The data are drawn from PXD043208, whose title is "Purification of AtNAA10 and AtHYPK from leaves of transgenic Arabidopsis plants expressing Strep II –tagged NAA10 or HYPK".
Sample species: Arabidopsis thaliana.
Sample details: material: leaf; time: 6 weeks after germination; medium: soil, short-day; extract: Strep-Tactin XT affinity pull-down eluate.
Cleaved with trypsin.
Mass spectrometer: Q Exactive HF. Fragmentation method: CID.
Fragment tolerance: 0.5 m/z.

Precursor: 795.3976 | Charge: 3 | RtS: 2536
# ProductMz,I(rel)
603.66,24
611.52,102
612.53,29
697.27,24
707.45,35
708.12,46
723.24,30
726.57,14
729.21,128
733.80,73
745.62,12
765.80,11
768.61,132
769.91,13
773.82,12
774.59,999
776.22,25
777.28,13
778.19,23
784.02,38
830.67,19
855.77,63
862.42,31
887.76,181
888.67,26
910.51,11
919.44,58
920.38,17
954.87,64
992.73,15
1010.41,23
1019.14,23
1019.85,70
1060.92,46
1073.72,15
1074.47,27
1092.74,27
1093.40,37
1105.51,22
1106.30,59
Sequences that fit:
#1 SLM(ox)EANKEFLGRHEDSLVHR, very high
Formula: C101H162N32O33S; Calculated mass: 2383.1703 Da; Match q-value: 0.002; Observed mass: 2383.171 Da; Order not fixed by the main ion series: S1-L2, A5-E8, F9-L10, G11-D15, S16-R20
Peak annotations:
887.76: b15^2
611.52: y5
733.80: y12^2
954.87: y16^2
612.53: y5 iso1
1092.74: y18^2
603.66: y10^2
1019.14: y17^2